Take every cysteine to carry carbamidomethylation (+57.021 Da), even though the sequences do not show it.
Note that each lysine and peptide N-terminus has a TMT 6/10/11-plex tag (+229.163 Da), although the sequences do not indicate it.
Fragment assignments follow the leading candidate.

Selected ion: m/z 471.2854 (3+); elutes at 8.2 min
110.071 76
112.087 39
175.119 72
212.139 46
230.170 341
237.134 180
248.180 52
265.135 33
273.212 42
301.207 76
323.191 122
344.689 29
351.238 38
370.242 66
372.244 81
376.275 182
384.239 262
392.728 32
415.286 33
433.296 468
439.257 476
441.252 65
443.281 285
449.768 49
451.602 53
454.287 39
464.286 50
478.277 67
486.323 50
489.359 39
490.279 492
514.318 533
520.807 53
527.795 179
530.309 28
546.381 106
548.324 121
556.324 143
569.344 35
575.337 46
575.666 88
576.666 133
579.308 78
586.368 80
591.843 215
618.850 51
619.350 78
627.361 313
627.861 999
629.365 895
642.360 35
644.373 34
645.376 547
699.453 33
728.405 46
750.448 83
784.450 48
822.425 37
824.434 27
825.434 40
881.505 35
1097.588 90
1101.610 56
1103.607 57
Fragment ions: y1 = 376.275, y2 = 433.296, y3 = 548.324, y4 = 645.376, y4(2+) = 323.191, y6(2+) = 449.768, y8(2+) = 520.807, y9(2+) = 556.324, b1 = 301.207, b2 = 372.244, b3 = 443.281, b4 = 514.318, b6(2+) = 384.239, b8(2+) = 490.279, y3-H2O = 530.309, y4-H2O = 627.361, y5-NH3 = 784.450, y5-NH3(2+) = 392.728, y6-NH3 = 881.505, y6-NH3(2+) = 441.252, b6-NH3 = 750.448, a1 = 273.212, a3 = 415.286, a4 = 486.323, imm R-NH3 = 112.087, whole tag = 230.170
Assignment: AAAAPRPDGK (0.99)
Molecular formula: C56[13C]8H108N16[15N]2O17
Theoretical neutral mass: 1410.8349 Da
Error: -0.4 ppm
Share of listed intensity explained: 49%
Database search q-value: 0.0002
Protein: Uncharacterized protein (CTHT_0037280, G0S7X0)
Location: 37-46
Protein's organism: Chaetomium thermophilum

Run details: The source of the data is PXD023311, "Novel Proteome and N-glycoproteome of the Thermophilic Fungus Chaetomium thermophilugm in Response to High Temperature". The sample originates from Thermochaetoides thermophila. Sample details: strain: CGMCC 3.17990; material: mycelium; medium: CCM medium; time: 3 days growth; temperature: 30, 50 and 55 °C mixed in one TMT set; fraction: 9. Cleavage enzyme: trypsin. Spectra from Q Exactive Plus, fragmentation method HCD.